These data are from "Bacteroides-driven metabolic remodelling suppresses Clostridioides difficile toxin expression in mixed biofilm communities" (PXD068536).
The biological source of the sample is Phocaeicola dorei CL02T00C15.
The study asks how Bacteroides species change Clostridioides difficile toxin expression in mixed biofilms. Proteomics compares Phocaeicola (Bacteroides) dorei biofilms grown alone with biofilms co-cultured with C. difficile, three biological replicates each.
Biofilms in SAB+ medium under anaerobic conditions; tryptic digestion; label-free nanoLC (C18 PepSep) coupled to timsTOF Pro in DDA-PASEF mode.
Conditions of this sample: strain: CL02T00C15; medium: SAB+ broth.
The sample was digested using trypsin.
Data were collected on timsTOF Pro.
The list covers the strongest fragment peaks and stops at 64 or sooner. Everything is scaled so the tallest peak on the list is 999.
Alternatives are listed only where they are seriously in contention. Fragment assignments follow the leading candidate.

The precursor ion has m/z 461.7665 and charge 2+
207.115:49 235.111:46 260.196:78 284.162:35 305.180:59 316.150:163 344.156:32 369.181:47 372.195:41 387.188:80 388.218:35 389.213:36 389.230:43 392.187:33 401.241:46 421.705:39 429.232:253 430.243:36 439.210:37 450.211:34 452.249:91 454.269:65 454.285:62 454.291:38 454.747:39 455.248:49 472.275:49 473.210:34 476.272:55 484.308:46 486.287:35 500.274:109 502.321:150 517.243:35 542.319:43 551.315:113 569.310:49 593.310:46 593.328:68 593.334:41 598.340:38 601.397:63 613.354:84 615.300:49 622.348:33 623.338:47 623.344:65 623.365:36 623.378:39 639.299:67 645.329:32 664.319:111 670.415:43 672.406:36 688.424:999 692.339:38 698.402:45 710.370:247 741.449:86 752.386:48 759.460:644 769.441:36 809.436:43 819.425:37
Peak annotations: {"688.424": "y6+", "759.460": "y7+", "429.232": "int. SVEL", "316.150": "int. SVE", "502.321": "y4+", "741.449": "y7-H2O+", "387.188": "int. ASVE", "260.196": "y2+", "601.397": "y5+", "207.115": "a2+", "235.111": "b2+", "484.308": "y4-H2O+", "670.415": "y6-H2O+", "645.329": "b6-H2O+"}
Possible peptides:
1) YASVELIK	secure
Formula: C43H71N9O13
Mass error: +1.4 ppm
Matched intensity: 51%
Bond coverage: 5 of 7
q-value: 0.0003